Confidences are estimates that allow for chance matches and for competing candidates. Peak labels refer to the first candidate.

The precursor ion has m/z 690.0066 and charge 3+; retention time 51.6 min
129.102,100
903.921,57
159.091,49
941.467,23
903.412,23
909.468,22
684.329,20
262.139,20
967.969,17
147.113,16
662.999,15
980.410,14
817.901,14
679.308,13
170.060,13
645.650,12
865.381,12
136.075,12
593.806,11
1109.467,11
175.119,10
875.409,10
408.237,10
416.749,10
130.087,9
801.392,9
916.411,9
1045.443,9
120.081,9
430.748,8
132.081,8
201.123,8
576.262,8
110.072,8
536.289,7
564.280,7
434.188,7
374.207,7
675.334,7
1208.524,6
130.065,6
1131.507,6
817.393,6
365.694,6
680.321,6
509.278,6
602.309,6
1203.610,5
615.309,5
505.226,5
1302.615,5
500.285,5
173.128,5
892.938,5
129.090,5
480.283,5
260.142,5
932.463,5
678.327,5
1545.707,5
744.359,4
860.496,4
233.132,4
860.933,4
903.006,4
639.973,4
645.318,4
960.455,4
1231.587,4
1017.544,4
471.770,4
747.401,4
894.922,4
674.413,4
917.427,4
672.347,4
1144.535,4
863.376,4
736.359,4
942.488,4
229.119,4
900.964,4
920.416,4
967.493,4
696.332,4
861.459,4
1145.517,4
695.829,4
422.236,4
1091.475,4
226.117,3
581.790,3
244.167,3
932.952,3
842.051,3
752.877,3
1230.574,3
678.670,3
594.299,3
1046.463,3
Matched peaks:
175.119 y1 +R
564.280 y4 +LM(+15.99)E
679.308 y5 +D
865.381 y6 +W
980.410 y7 +D
1109.467 y8 +E
1208.524 y9 +V
892.938 y14²⁺
941.467 y15²⁺ +P
747.401 b6
374.207 b6²⁺
860.496 b7 +I
430.748 b7²⁺
480.283 b8²⁺ +V
1203.610 b10 +ED
602.309 b10²⁺
752.877 b12²⁺ +WD
500.285 y4-CH4SO
615.309 y5-CH4SO
801.392 y6-CH4SO
916.411 y7-CH4SO
909.468 y15-CH4SO²⁺
932.463 y15-H2O²⁺
932.952 y15-NH3²⁺
536.289 b4-NH3
365.694 b6-NH3²⁺
422.236 b7-NH3²⁺
471.770 b8-NH3²⁺
593.806 b10-NH3²⁺
744.359 b12-NH3²⁺
684.329 parent-NH3³⁺
674.413 internal PIRHGI
110.072 imm(H)
159.091 imm(W)
Leading candidate: WPIRHGIVEDWDLM(+15.99)ER - 0.99
Modifications: oxidation on M14; Monoisotopic mass: 2066.9996 Da; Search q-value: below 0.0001; Observed mass: 2066.998 Da; Order not fixed by the main ion series: I3-G6, L13-E15

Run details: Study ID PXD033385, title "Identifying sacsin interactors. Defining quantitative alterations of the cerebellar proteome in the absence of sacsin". Species listed for the study: Homo sapiens and Mus musculus. Recorded for this sample: strain: C57BL/6; material: cerebellum; genotype: Sacs knockout; extract: whole tissue lysate (8 M urea); method: Orbitrap Exploris 480. Protein digestion was performed with trypsin. Fragmented by HCD.